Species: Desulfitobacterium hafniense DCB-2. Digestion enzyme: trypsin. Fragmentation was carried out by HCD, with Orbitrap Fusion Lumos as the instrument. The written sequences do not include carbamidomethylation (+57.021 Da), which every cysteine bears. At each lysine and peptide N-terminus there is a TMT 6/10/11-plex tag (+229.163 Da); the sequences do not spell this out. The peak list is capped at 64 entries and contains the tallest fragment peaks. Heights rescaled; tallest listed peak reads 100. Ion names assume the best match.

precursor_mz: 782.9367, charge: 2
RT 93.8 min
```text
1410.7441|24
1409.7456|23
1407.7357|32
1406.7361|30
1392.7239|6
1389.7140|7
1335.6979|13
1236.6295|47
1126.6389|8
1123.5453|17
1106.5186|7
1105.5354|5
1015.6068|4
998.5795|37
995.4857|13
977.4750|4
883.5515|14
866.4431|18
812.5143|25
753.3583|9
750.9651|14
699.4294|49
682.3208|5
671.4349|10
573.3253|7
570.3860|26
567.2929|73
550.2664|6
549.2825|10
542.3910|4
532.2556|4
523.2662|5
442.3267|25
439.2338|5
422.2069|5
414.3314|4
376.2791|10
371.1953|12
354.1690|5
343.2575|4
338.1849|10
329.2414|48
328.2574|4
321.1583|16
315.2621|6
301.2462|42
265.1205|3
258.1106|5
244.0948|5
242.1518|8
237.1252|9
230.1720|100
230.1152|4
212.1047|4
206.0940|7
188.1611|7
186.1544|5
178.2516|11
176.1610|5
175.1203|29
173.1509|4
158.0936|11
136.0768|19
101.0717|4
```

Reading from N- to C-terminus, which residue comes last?
Arginine (R)

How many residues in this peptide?
Residue count: 11.

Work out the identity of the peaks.
y1 = 175.1203 | y2 = 338.1849 | y3 = 439.2338 | y4 = 567.2929 | y5 = 682.3208 | y6 = 753.3583 | y7 = 866.4431 | y8 = 995.4857 | y9 = 1123.5453 | y10 = 1236.6295 | b1 = 329.2414 | b2 = 442.3267 | b3 = 570.3860 | b4 = 699.4294 | b5 = 812.5143 | b6 = 883.5515 | b7 = 998.5795 | b8 = 1126.6389 | y1-17 = 158.0936 | y2-17 = 321.1583 | y3-17 = 422.2069 | y4-18 = 549.2825 | y4-17 = 550.2664 | y8-18 = 977.4750 | y9-18 = 1105.5354 | y9-17 = 1106.5186 | a1 = 301.2462 | a2 = 414.3314 | a3 = 542.3910 | a4 = 671.4349 | int QT-18 = 212.1047 | int QT = 230.1152 | int TY-28 = 237.1252 | int LQ = 242.1518 | int DQ = 244.0948 | int QE = 258.1106 | int TY = 265.1205 | int LQE = 371.1953 | imm Q = 101.0717 | imm Y = 136.0768 | cleaved tag = 230.1720

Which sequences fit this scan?
VLQELADQTYR
Conf.: very high, 99%

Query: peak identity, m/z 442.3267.
m/z 442.3267 = b2; the first 2 residues (VL), charge 1+.

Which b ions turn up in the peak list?
b1, b2, b3, b4, b5, b6, b7 and b8.